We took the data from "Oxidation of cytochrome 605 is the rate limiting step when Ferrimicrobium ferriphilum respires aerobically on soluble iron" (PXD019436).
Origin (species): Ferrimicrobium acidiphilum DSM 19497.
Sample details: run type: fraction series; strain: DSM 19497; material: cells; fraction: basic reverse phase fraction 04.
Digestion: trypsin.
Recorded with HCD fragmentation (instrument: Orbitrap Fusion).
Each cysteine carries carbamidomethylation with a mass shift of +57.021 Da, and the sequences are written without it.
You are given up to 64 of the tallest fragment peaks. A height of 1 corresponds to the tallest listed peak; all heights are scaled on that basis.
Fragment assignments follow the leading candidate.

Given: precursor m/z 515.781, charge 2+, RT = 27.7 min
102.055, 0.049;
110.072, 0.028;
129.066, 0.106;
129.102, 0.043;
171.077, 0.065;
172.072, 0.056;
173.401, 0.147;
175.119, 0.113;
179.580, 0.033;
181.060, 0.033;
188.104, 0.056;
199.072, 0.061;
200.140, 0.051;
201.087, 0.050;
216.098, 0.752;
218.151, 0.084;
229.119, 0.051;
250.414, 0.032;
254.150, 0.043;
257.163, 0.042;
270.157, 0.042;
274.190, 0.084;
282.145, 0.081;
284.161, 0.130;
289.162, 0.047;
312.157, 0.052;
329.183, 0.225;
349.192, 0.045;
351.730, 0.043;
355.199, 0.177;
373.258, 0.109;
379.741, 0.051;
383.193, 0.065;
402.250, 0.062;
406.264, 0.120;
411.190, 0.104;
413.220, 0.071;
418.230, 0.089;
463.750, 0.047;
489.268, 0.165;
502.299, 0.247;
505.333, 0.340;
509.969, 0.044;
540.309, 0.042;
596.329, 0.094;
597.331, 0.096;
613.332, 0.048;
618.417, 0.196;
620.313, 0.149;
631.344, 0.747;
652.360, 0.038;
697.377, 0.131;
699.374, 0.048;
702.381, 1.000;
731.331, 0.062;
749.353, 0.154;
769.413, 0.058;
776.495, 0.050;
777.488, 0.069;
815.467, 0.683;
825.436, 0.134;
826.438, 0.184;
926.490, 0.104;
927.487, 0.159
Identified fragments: 175.119 [y1], 274.190 [y2], 373.258 [y3], 502.299 [y4], 631.344 [y5], 702.381 [y6], 815.467 [y7], 216.098 [b2], 329.183 [b3], 257.163 [y2-NH3], 613.332 [y5-H2O], 199.072 [b2-NH3], 312.157 [b3-NH3], 383.193 [b4-NH3], 188.104 [a2], 201.087 [int AE], 229.119 [int Q(+0.98)V], 102.055 [E immonium]
What it could be:
* TNLAEQ(+0.98)VVR, probability 99%
Modified residues: deamidation on Q6
Chemical formula: C43H75N13O16
Calculated mass: 1029.5455 Da
Matched intensity: 52%
Bonds covered: 7 of 8
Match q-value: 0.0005
Protein match: Sporulation initiation inhibitor protein Soj (soj, A0A0D8FT42)
Protein positions: 193-201
Organism: Ferrimicrobium acidiphilum
Order not shown by the fragments: T1-N2